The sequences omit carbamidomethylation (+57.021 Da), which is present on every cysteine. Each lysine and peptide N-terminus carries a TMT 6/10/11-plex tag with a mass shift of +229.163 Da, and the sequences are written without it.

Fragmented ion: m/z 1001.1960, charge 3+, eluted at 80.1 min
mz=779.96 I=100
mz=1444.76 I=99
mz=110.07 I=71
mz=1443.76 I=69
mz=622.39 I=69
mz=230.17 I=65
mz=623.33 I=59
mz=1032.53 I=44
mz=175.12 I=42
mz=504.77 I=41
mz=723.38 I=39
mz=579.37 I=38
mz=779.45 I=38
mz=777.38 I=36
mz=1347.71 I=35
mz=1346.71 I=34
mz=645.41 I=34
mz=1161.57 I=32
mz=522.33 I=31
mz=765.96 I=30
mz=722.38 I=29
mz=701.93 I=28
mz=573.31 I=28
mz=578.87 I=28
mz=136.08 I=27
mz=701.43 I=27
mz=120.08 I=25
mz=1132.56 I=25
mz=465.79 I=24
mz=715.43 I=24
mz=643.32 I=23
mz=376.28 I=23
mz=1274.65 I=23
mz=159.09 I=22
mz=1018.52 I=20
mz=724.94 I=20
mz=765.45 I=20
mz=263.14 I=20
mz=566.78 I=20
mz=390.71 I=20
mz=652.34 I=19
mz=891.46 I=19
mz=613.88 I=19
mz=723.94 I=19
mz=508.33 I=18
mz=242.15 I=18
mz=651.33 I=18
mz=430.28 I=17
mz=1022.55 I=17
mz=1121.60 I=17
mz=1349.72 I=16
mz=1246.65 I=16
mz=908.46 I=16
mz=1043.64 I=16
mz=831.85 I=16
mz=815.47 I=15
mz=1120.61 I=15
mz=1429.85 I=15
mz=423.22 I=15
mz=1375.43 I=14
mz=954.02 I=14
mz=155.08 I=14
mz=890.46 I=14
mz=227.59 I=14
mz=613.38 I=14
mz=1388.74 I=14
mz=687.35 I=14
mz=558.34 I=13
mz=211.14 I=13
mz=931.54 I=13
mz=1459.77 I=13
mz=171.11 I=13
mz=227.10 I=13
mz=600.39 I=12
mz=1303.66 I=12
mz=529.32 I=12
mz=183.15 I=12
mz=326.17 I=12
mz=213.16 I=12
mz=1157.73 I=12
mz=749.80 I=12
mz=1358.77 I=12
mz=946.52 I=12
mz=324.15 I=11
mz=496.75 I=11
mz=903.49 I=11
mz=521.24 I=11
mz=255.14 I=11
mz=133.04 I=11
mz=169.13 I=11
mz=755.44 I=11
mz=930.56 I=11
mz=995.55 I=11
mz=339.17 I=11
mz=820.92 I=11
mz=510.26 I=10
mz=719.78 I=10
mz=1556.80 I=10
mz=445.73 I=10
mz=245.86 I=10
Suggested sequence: GMGSSQLQNLGAAVAILEGCGSIQGVVR
Confidence: 90%
PTMs: only the fixed ones; Elemental formula: C123[13C]4H218N37[15N]O41S2; Calculated monoisotopic mass: 3000.5688 Da; Cleavages seen: 12 of 27; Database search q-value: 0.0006; Protein: Copper chaperone for superoxide dismutase (Ccs, Q9WU84); Residues: 77-104; Order taken from the database: G1-Q6, L10-A13, V14-I16, G19-C20, G21-I23, G25-V27
What each peak is: y1 175.12, y4 430.28, y5 558.34, y8 815.47, y10 1032.53, y11 1161.57, y12 1274.65, b6 777.38, b7 890.46, b8 1018.52, b9 1132.56, b13 1444.76, Imm-C(cam) 133.04, cleaved tag 230.17
Probable co-eluting peptide: DIDKIISWQPPEVIQQYLSGGR [z=3] - b3 573.31, y6 652.34, y8 908.46, b5 1043.64, y10 1120.61, y12 1346.71, b8 1429.85, y13 1443.76

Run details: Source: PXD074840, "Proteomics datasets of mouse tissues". The sample analysed here came from Mus musculus. Sample details: strain: C57BL/6N; sex: male and female mixed in TMT set. Peptides were generated by digestion with trypsin. Fragmentation by HCD; spectra measured on Orbitrap Exploris 240.